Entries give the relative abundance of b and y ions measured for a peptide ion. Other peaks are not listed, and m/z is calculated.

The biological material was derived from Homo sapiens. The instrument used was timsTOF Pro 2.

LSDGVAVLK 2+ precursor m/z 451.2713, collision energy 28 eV
201.123(5%) <b2>; 260.197(10%) <y2>; 316.150(7%) <b3>; 359.265(18%) <y3>; 373.172(10%) <b4>; 430.302(14%) <y4>; 472.240(9%) <b5>; 529.371(8%) <y5>;
543.277(3%) <b6>; 586.392(41%) <y6>; 642.346(3%) <b7>; 701.419(85%) <y7>; 755.430(4%) <b8>; 788.451(100%) <y8>

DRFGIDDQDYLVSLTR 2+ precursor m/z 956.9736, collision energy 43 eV
589.309(49%) <b5>; 688.435(29%) <y6>; 704.336(22%) <b6>; 819.363(35%) <b7>; 851.499(39%) <y7>; 947.422(100%) <b8>; 1062.449(38%) <b9>; 1094.584(28%) <y9>

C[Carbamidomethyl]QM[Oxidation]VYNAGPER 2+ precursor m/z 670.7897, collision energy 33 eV
436.132(23%) <b3>; 535.200(6%) <b4>; 806.379(100%) <y7>; 812.307(27%) <b6>; 905.448(47%) <y8>; 1166.460(45%) <b10>

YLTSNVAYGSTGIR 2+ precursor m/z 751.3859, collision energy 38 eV
345.224(39%) <y3>; 378.202(38%) <b3>; 446.272(47%) <y4>; 533.304(35%) <y5>; 579.277(30%) <b5>; 590.326(36%) <y6>; 678.346(40%) <b6>; 749.383(39%) <b7>;
753.389(100%) <y7>; 824.426(29%) <y8>; 912.446(19%) <b8>; 923.495(48%) <y9>; 969.468(40%) <b9>; 1037.537(42%) <y10>; 1124.569(26%) <y11>; 1225.617(17%) <y12>

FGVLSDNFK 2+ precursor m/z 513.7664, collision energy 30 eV
408.224(50%) <y3>; 523.251(85%) <y4>; 610.283(100%) <y5>; 723.367(93%) <y6>; 733.352(34%) <b7>; 822.436(63%) <y7>; 879.457(52%) <y8>; 880.420(62%) <b8>

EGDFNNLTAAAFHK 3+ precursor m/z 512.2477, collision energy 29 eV
322.679(91%) <y6++>; 429.745(71%) <y8++>; 431.240(80%) <y3>; 486.767(65%) <y9++>; 502.277(80%) <y4>; 543.788(60%) <y10++>; 573.314(30%) <y5>; 617.322(87%) <y11++>;
644.352(80%) <y6>; 677.253(75%) <b6>; 745.399(100%) <y7>; 790.337(39%) <b7>; 858.483(47%) <y8>; 972.526(57%) <y9>

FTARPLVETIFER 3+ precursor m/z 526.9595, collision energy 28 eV
451.230(50%) <y3>; 564.314(44%) <y4>; 665.362(67%) <y5>; 665.878(96%) <y11++>; 686.398(67%) <b6>; 716.401(92%) <y12++>; 785.467(80%) <b7>; 794.404(36%) <y6>;
893.473(70%) <y7>; 914.509(100%) <b8>; 1128.641(51%) <b10>

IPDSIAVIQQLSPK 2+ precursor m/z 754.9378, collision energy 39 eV
326.171(43%) <b3>; 331.198(46%) <y3>; 413.203(87%) <b4>; 526.287(46%) <b5>; 572.340(60%) <y5>; 597.324(60%) <b6>; 696.393(30%) <b7>; 700.399(100%) <y6>;
809.477(33%) <b8>; 813.483(32%) <y7>; 912.551(35%) <y8>; 937.535(11%) <b9>; 983.588(60%) <y9>; 1096.672(44%) <y10>; 1178.678(41%) <b11>; 1183.704(20%) <y11>;
1298.731(32%) <y12>